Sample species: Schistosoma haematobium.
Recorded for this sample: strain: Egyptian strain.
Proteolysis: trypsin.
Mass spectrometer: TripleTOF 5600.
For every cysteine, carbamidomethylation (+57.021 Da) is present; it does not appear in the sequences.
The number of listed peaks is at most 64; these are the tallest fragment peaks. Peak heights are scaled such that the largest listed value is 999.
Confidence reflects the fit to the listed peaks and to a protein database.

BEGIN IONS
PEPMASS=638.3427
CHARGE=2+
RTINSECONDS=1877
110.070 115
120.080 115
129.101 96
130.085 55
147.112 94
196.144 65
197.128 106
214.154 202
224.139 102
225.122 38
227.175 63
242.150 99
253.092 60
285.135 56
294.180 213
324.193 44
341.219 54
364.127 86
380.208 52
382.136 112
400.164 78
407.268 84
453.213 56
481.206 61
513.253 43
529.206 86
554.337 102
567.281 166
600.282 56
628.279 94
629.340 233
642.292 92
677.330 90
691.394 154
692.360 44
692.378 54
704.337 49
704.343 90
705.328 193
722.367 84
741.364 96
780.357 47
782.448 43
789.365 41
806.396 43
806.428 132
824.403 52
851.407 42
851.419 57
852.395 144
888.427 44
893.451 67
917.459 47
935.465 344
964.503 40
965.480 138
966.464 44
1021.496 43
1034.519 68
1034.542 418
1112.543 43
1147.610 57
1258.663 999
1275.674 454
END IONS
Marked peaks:
y1 +K	147.112
y2 +F	294.180
y3 +L	407.268
y4 +F	554.337
y5 +H	691.394
y6 +D	806.428
y7 +E	935.465
y8 +V	1034.542
y9 +L	1147.610
b2 +QL	242.150
b3 +V	341.219
y1-H2O	129.101
y1-NH3	130.085
y7-H2O	917.459
b2-H2O	224.139
b2-NH3	225.122
b3-NH3	324.193
b5-H2O	567.281
b6-H2O	704.337
b6-NH3	705.328
b7-H2O	851.407
b7-NH3	852.395
b8-H2O	964.503
b8-NH3	965.480
b9-NH3	1112.543
a2	214.154
precursor-H2O++	629.340
precursor	1275.674
internal-DH	253.092
internal-HF	285.135
internal-EDH-H2O	364.127
internal-EDH	382.136
internal-DHF	400.164
internal-VEDH	481.206
internal-EDHF	529.206
immonium H	110.070
immonium F	120.080
Leading candidate: QLVEDHFLFK
Probability: 99%
Runners-up: none
Precursor error: +3.9 ppm | Share of listed intensity explained: 64% | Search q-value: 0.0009 | Order not fixed by the main ion series: none